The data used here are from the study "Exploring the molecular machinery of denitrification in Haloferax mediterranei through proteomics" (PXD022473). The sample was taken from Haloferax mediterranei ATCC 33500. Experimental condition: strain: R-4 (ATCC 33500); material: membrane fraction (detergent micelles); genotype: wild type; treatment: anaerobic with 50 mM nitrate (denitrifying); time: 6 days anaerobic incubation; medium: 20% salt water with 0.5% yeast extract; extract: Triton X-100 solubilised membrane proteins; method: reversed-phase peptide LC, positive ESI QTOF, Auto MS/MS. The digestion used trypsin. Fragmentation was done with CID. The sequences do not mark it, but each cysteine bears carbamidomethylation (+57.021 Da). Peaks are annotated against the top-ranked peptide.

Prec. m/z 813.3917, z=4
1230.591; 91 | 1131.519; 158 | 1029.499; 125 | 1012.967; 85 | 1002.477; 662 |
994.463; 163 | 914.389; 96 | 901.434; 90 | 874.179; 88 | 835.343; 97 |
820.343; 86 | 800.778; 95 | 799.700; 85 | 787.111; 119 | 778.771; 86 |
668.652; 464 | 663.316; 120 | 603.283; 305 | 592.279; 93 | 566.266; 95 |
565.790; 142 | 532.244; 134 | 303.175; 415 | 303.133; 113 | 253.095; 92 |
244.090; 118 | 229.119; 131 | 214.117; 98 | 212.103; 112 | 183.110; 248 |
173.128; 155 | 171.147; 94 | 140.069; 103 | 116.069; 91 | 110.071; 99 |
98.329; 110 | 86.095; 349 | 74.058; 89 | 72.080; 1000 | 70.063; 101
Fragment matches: 303.175 = y2 +QR; 532.244 = y4 +ND; 603.283 = y5 +A; 1029.499 = y9; 1002.477 = y19++; 229.119 = b2 +LD; 835.343 = b7; 1131.519 = b10-NH3; 1230.591 = b11-NH3; 212.103 = int PN; 214.117 = int VN; 244.090 = int NE; 70.063 = immonium P; 72.080 = immonium V; 86.095 = immonium L/I
Possible identities: {"LDTFDNELVTVPNSDLANAAVVNNVANDQR and a sodium ion in place of a proton (+21.982 Da), position not fixed by the fragments": "weak"}
Neutral mass: 3249.538 Da